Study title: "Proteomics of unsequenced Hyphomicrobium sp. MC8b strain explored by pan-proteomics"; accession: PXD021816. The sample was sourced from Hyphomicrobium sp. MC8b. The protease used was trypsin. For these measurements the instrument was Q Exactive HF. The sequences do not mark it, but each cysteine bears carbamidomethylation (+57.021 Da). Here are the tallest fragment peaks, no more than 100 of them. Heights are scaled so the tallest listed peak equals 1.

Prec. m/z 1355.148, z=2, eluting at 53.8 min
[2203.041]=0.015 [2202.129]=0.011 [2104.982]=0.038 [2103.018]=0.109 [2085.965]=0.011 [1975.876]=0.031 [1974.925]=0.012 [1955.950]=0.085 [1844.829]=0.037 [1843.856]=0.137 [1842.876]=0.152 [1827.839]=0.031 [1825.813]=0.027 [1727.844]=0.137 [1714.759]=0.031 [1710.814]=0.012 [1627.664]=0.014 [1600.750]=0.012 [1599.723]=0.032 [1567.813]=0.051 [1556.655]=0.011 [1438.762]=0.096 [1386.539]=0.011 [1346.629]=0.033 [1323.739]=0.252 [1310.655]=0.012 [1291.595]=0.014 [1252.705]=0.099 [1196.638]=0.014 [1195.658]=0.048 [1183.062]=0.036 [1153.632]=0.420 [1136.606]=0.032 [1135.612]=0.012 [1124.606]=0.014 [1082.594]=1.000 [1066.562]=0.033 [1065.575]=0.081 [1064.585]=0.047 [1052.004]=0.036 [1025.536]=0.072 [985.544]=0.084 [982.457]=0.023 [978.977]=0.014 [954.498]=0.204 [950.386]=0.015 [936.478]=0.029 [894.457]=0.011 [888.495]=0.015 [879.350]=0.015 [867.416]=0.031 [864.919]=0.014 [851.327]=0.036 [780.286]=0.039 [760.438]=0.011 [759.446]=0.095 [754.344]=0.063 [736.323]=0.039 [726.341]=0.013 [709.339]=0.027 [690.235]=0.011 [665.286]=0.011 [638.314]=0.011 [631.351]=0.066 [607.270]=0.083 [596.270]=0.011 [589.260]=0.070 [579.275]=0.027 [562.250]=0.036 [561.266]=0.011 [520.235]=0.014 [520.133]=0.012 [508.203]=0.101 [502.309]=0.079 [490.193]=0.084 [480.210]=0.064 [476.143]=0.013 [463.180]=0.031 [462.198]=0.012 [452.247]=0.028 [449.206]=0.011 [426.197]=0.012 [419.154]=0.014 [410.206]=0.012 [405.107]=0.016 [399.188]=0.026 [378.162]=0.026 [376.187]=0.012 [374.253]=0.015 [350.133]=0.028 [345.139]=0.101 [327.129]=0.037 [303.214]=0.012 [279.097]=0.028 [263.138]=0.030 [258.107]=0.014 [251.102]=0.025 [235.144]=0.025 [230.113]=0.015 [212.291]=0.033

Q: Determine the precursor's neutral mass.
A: Neutral mass: 2708.281 Da; formula: (m/z − 1.00728) × 2.

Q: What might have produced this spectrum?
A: SAADYVFLDCEDAVAPPEKEQARK
Certainty: 0.99

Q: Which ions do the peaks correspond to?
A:
1082.59 y9
1153.63 y10
1323.74 y12
1842.88 y16
1727.84 y15
2103.02 y18
345.14 b4
508.20 b5
1252.71 y11
1438.76 y13
759.45 y6
1955.95 y17
490.19 b5-H2O
985.54 y8
607.27 b6
1065.58 y9-NH3
502.31 y4
589.26 b6-H2O
631.35 y5
480.21 a5
754.34 b7
1567.81 y14
1064.59 y9-H2O
736.32 b7-H2O
327.13 b4-H2O
1052.00 y18++
1183.06 y20++
1346.63 parent-NH3++
1136.61 y10-NH3
867.42 b8
263.14 internal YV
279.10 internal DY
452.25 internal PPEK
350.13 internal ADY
579.28 a6
1825.81 y16-NH3
251.10 internal DY-CO
235.14 internal YV-CO
982.46 b9
405.11 internal DCE
230.11 b3
374.25 y3
888.50 y7
1627.66 b15
258.11 internal EQ
476.14 internal CEDA
726.34 a7
303.21 y2
1710.81 y15-NH3
520.13 internal DCED
410.21 internal YVF
376.19 internal FLD
1135.61 y10-H2O
449.21 internal ADYV
1386.54 b12
2085.97 y18-NH3
1556.66 b14

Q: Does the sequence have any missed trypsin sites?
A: The missed-cleavage count is 2, with no cut after K19 and R23.

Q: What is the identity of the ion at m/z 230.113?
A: What appears at m/z 230.113 is b3, namely the first 3 residues (SAA), charge 1+.